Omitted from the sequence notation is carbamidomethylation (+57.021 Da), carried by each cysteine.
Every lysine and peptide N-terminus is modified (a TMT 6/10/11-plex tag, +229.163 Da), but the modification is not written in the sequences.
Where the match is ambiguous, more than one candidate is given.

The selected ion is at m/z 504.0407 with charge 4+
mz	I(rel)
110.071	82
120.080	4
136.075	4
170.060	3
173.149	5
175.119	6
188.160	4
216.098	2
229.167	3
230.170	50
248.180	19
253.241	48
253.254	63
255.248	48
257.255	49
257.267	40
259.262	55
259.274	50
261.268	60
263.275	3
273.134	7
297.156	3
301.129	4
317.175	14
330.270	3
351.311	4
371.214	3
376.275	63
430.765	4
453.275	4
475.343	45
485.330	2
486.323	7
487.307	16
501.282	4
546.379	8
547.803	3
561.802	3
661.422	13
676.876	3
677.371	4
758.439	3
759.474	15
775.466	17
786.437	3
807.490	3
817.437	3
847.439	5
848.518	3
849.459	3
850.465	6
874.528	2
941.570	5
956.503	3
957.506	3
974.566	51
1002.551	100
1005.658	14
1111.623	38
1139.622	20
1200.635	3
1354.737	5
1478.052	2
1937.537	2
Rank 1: GKDENHVNWVK
Posterior probability: 99%
Molecular formula: C82[13C]12H148N21[15N]3O24 | Calculated monoisotopic mass: 2012.1412 Da | Precursor mass error: -3.7 ppm | Explained intensity: 45% | Protein's organism: Mytilus galloprovincialis | Order taken from the database: G1-D3, E4-N5
Labelled peaks: immonium H = 110.071 | intact tag = 230.170 | y1 = 376.275 | y2 = 475.343 | b6-NH3^2+ = 561.802 | y3 = 661.422 | b8^2+ = 676.876 | y4-NH3 = 758.439 | b3 = 759.474 | y4 = 775.466 | y5 = 874.528 | a5 = 974.566 | b5 = 1002.551 | a6 = 1111.623 | b6 = 1139.622

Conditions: Sample source (organism): Mytilus galloprovincialis. Experimental condition: material: oocytes; multiplexed conditions: seawater control, DMSO 1.5 M, ethylene glycol 1.5 M, each cryoprotectant with flash freezing or monitored slow freezing; fraction: 5. Protease: trypsin. The instrument was LTQ Orbitrap Elite.